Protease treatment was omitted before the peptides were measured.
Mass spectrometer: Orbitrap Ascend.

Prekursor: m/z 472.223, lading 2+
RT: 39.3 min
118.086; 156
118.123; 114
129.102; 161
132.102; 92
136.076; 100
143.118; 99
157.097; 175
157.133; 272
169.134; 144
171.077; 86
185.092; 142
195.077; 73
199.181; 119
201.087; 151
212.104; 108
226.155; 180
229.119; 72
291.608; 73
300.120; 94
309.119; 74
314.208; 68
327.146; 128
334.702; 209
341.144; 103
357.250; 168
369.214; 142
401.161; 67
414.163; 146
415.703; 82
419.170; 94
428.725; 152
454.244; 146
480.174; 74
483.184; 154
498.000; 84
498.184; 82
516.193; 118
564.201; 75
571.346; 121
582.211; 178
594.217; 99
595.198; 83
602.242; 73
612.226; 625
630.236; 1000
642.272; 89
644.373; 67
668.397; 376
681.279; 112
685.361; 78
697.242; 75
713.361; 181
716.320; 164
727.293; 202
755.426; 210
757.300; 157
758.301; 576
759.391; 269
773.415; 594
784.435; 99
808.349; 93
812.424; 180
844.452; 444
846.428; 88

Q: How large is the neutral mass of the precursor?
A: 942.431 Da, calculated as (m/z − 1.00728) × 2.

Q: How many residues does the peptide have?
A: It contains 9 residues.

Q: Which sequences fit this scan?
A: NPDSSEPVV
Est. probability: 99%
Alternative assignments: none close

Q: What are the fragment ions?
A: {"y1": 118.09, "y3": 314.21, "b2": 212.10, "b4": 414.16, "b6": 630.24, "b7": 727.29, "b2-NH3": 195.08, "b3-H2O": 309.12, "b5-H2O": 483.18, "b6-H2O": 612.23, "b8-H2O": 808.35, "a6": 602.24, "int(PDS)": 300.12, "int(PDSSE)": 516.19}